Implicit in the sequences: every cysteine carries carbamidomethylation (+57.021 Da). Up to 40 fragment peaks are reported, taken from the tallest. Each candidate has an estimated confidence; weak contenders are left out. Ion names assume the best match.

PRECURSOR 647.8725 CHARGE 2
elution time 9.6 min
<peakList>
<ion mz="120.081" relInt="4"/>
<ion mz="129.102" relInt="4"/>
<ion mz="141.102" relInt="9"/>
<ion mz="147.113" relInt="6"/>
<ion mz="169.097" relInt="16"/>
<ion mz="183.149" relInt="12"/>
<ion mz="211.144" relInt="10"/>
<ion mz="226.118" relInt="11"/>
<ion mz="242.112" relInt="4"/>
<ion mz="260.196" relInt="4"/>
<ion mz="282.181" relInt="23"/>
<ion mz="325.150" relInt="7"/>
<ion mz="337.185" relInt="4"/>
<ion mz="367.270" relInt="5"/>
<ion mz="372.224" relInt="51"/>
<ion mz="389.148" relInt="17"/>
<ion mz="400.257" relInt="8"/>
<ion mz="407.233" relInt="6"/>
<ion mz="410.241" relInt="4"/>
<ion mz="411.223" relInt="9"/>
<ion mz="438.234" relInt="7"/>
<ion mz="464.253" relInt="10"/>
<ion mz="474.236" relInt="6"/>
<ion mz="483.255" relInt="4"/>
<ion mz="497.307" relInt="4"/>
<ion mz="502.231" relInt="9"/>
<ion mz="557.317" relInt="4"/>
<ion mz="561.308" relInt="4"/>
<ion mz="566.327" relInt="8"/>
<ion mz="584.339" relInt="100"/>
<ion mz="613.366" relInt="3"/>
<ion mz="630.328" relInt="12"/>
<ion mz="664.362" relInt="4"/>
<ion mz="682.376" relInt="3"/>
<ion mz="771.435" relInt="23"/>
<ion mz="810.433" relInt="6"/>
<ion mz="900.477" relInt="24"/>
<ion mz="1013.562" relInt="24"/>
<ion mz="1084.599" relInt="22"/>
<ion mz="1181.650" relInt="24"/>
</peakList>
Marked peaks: 129.102 -> y1-H2O; 141.102 -> internal PA-CO; 147.113 -> y1; 169.097 -> internal PA; 183.149 -> a2; 211.144 -> b2; 226.118 -> internal QP; 282.181 -> b3; 372.224 -> y3; 411.223 -> internal PALE; 483.255 -> y4-NH3; 613.366 -> y5; 664.362 -> b7-H2O; 682.376 -> b7; 771.435 -> y7; 900.477 -> y8; 1013.562 -> y9; 1084.599 -> y10; 1181.650 -> y11
First choice: LPALEGTLQPQK
Reliability: 0.99
Also possible: none found
Modifications: none
Molecular formula: C58H99N15O18
Calculated monoisotopic mass: 1293.7293 Da
Precursor mass error: +0.9 ppm
Matched intensity: 55%
Bonds covered: 8 of 11
Residues the ladder does not order: G6-T7, L8-Q9, P10-Q11

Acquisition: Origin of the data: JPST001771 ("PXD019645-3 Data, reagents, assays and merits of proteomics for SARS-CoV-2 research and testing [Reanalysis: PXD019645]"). Sample details: material: cells. Peptides were generated by digestion with trypsin. What were the spectra measured on? Orbitrap Fusion Lumos.